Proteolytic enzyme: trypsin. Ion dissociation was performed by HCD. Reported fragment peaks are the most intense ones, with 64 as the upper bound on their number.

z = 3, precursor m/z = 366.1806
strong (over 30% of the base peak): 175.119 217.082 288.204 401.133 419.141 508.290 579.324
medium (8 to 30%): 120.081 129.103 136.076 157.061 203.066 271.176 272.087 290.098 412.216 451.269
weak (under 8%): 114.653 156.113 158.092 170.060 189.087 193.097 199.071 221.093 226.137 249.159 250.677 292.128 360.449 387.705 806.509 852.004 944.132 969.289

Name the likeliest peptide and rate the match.
1) SDSEVAGYIR (prob. 99%)

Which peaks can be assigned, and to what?
Imm-Y at 136.076, y1-NH3 at 158.092, y1 at 175.119, internal SE-CO at 189.087, internal GY-CO at 193.097, internal SE-H2O at 199.071, b2 at 203.066, internal SE at 217.082, internal GY at 221.093, y3^2+ at 226.137, y2-NH3 at 271.176, b3-H2O at 272.087, y2 at 288.204, b3 at 290.098, internal AGY at 292.128, b4-H2O at 401.133, b4 at 419.141, y3 at 451.269, y4 at 508.290, y5 at 579.324

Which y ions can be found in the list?
y1, y2, y3, y4 and y5.

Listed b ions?
b2, b3 and b4.

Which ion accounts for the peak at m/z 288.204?
The ion observed at m/z 288.204 is y2. It represents the last 2 residues (IR), charge 1+.

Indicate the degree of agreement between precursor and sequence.
Referenced to the computed m/z of 366.1805, the error is +0.3 ppm.